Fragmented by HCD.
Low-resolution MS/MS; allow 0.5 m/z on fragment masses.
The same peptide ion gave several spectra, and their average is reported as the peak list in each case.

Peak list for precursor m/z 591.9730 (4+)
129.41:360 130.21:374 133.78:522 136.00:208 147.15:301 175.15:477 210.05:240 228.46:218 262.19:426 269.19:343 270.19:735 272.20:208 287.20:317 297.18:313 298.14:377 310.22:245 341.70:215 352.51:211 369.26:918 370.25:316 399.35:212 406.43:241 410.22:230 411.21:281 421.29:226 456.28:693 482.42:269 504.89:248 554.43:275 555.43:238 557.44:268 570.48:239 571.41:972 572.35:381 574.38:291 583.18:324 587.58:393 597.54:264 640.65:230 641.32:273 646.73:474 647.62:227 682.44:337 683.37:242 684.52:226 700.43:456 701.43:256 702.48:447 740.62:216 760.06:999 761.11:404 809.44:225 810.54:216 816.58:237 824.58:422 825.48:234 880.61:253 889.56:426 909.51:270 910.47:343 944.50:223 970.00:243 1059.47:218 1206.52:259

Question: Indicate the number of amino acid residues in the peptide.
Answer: Residue count: 18.

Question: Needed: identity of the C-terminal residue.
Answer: That is lysine (K).

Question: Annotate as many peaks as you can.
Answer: y(1) +K 147.15, y(2) +D 262.19, y(3) +H 399.35, y(4) +G 456.28, y(5) +D 571.41, y(6) +E 700.43, y(8) +DE 944.50, y(9) +D 1059.47, y(10) +F 1206.52, y(13)++ +NC(+57.02)H 809.44, y(14)++ +C(+57.02) 889.56, y(15)+++ +C(+57.02) 646.73, y(14)-H2O++ 880.61, b(2)-H2O 297.18, b(3)-H2O 410.22, b(3)-NH3 411.21, a(2) 287.20, b(17)+++ or y(17)-H2O+++ 740.62, prec-H2O++++ 587.58, y(5) isotope 572.35, y(6) isotope 701.43

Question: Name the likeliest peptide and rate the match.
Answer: QWLC(+57.02)C(+57.02)NC(+57.02)HFDDEEDGHDK
Certainty: 99%

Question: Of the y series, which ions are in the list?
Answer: y1, y2, y3, y4, y5, y6, y8, y9, y10, y13, y14 and y15.

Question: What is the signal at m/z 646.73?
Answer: m/z 646.73 = y(15)+++; the last 15 residues (CCNCHFDDEEDGHDK), charge 3+.